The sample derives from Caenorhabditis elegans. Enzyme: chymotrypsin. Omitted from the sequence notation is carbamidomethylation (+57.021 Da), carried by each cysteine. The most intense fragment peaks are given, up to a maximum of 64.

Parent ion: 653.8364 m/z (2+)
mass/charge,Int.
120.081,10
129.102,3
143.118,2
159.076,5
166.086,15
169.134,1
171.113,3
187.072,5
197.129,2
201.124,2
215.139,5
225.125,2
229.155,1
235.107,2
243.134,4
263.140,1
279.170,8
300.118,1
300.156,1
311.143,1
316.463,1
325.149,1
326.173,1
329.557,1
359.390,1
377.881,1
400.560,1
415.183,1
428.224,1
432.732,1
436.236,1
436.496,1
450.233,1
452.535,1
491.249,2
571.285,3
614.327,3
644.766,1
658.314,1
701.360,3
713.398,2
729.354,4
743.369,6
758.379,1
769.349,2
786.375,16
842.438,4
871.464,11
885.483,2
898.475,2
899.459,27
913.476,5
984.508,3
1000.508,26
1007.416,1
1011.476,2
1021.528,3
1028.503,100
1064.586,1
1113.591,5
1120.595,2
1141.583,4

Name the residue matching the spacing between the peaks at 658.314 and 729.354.
The residue mass of alanine (A) is 71.037, which matches the gap of 71.040.

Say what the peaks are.
1028.503 b10; 899.459 b9; 1000.508 a10; 786.375 b8; 166.086 y1; 871.464 a9; 120.081 immonium F; 279.170 y2; 1113.591 a11; 187.072 b2; 215.139 int LE-CO; 159.076 a2; 1141.583 b11; 729.354 b7; 243.134 int LE; 171.113 int AV; 701.360 a7; 1021.528 y9; 571.285 b5; 769.349 b8-NH3; 1011.476 b10-NH3; 1120.595 y10; 143.118 int AV-CO; 225.125 int LE-H2O; 658.314 b6; 300.156 int AVE; 758.379 a8; 450.233 b9(2+); 415.183 b4

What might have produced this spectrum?
DAVERSAGLEIF - 99%

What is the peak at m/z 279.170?
The signal at m/z 279.170 is annotated y2: the last 2 residues (IF), charge 1+.

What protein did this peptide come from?
Endonuclease G, mitochondrial (cps-6, Q95NM6), residues 276 to 287.